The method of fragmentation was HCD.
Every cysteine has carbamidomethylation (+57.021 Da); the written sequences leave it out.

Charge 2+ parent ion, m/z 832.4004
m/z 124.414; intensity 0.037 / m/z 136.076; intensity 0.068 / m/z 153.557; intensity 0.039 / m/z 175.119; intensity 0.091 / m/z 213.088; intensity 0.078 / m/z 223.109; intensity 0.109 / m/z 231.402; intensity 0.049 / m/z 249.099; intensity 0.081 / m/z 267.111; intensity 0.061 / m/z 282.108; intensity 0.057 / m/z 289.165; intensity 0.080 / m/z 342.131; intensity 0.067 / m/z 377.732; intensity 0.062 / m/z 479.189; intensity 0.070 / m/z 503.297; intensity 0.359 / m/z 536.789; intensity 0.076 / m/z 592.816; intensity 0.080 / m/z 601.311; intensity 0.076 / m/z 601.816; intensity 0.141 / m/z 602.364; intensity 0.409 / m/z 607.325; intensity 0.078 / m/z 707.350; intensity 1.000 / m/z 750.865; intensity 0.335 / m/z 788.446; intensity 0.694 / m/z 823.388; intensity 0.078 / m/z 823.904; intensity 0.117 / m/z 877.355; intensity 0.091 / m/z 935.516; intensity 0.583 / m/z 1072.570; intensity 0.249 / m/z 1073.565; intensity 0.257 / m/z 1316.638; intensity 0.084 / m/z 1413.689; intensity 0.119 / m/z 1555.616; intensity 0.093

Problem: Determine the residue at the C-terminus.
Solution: R, arginine.

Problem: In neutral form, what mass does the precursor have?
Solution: Multiplying (m/z − 1.00728) by 2 gives a neutral mass of 1662.786 Da.

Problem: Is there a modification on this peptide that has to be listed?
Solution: Negative.

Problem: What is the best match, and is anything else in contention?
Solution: YSPDEHFWVTLNR [very high]

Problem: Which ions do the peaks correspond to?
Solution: 136.076 (imm. Y), 175.119 (y1), 213.088 (int PD), 223.109 (a2), 249.099 (int EH-H2O), 267.111 (int EH), 289.165 (y2), 342.131 (int PDE), 479.189 (int PDEH), 503.297 (y4), 536.789 (y8++), 601.311 (y9++), 602.364 (y5), 707.350 (y11++), 750.865 (y12++), 788.446 (y6), 823.388 (parent-H2O++), 935.516 (y7), 1072.570 (y8), 1073.565 (y8 M+1), 1316.638 (y10), 1413.689 (y11)